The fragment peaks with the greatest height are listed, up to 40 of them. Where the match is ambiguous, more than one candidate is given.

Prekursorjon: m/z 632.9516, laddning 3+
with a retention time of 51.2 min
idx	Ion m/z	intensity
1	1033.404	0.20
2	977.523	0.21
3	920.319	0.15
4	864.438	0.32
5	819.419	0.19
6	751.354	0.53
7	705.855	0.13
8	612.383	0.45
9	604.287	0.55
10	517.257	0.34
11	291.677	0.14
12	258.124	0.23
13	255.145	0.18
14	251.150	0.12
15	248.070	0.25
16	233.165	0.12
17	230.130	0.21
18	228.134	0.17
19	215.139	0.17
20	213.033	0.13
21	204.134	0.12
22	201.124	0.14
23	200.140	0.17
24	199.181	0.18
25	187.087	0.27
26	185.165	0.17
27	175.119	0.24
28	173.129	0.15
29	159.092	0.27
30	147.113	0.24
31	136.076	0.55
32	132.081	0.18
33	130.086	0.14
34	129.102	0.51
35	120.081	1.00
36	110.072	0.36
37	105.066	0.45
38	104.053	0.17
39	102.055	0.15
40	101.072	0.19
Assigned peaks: 175.119 is y1 +R; 517.257 is y5; 604.287 is y6 +S; 751.354 is y7 +F; 864.438 is y8 +I; 977.523 is y9 +I; 248.070 is b2 +SC(+57.02); 920.319 is b8; 1033.404 is b9 +I; 255.145 is y2-17; 102.055 is imm. E; 104.053 is imm. M; 110.072 is imm. H; 120.081 is imm. F
ID: SC(+57.02)ESGDHFIIFSGGMPR
Confidence: 90%
Formula: C81H121N23O26S2; Monoisotopic mass: 1895.8295 Da; Error: +1.9 ppm; Matched intensity: 44%; Bonds covered: 7 of 16; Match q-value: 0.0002; Source protein: Lethal(2) giant larvae protein homolog 1 (Llgl1, Q80Y17); Taxon: Mus musculus; Precursor neutral mass: 1895.833 Da; Order not fixed by the main ion series: S1-C2, E3-F8, G13-P16

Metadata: Organisms in this study: Homo sapiens and Mus musculus. Digestion was done with trypsin. Fragmented by HCD.